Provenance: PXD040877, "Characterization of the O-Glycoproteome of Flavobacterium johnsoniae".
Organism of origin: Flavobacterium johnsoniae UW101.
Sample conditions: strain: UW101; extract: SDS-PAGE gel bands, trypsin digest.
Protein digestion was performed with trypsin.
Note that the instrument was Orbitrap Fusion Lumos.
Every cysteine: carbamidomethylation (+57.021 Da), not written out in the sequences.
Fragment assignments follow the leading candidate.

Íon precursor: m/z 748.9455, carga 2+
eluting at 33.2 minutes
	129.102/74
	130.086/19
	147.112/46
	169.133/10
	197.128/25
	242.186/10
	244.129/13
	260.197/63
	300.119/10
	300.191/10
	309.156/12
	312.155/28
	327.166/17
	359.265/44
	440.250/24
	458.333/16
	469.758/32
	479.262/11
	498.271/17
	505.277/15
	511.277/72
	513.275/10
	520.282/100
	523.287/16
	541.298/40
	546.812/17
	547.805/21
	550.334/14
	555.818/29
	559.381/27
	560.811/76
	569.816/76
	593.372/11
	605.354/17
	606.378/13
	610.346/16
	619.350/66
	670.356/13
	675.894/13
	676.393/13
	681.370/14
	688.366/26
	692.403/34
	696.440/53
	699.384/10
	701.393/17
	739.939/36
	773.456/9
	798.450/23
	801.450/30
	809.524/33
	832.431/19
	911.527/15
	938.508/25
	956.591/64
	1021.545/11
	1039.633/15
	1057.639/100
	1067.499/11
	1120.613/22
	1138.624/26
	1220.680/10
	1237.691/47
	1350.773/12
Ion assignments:
y1-18	129.10
y1-17	130.09
y1	147.11
a2	169.13
b2	197.13
y2-18	242.19
DK internal	244.13
y2	260.20
TVV internal	300.19
b3	312.16
y3	359.27
b4	440.25
y4	458.33
b8^2	469.76
b9-18^2	511.28
b9^2	520.28
b5-18	523.29
b5	541.30
y5	559.38
b10-18^2	560.81
b10^2	569.82
y10^2	593.37
b11-18^2	610.35
b11^2	619.35
b6-18	670.36
b12^2	675.89
b12^2 13C	676.39
b6	688.37
y6	696.44
parent-18^2	739.94
a7	773.46
b7	801.45
y7	809.52
b8	938.51
y8	956.59
b9-18	1021.55
y9-18	1039.63
y9	1057.64
b10-18	1120.61
b10	1138.62
b11	1237.69
b12	1350.77
Candidate peptides:
- (+26)-IGDKTFIHTVVLK: 0.75